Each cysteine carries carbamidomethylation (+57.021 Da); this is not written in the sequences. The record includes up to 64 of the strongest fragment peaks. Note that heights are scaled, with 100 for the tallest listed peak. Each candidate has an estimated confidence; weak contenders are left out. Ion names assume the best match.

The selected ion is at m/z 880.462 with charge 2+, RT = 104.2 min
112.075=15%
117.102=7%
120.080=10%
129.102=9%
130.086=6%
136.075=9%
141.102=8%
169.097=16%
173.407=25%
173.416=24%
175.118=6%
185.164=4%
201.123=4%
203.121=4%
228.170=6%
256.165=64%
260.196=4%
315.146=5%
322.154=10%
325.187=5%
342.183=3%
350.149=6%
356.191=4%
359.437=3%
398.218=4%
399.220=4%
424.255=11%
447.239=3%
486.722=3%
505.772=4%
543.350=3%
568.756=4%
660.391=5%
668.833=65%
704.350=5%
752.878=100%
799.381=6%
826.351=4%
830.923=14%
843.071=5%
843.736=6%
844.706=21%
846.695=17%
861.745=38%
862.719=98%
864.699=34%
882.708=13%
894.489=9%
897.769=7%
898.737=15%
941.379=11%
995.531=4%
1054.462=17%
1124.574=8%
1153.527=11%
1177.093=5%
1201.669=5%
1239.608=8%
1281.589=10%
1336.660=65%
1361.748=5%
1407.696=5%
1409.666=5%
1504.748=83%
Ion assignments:
y14(2+): 752.878
y14: 1504.748
y12(2+): 668.833
y12: 1336.660
b2: 256.165
internal PA: 169.097
y15(2+): 830.923
b4: 424.255
Imm-F: 120.080
y8: 894.489
y1-H2O: 129.102
internal PA-CO: 141.102
y11: 1239.608
y10: 1124.574
y1-NH3: 130.086
a2: 228.170
y6: 660.391
y13(2+): 704.350
y13: 1407.696
internal K(fo)PA: 325.187
y9: 995.531
y2: 260.196
Match: VK(fo)PAPDETSFSEALLK [0.90]
Formula: C79H126N18O27
Intensity explained: 51%
Cleavages seen: 10 of 15
Protein match: Interleukin enhancer-binding factor 2 (ILF2, Q12905)
Order not fixed by the main ion series: S9-F10, S11-L14, L15-K16

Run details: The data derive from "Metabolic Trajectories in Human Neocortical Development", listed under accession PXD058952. In terms of species, the sample is from Homo sapiens. enzyme=trypsin. Spectra from Orbitrap Fusion, fragmentation method HCD.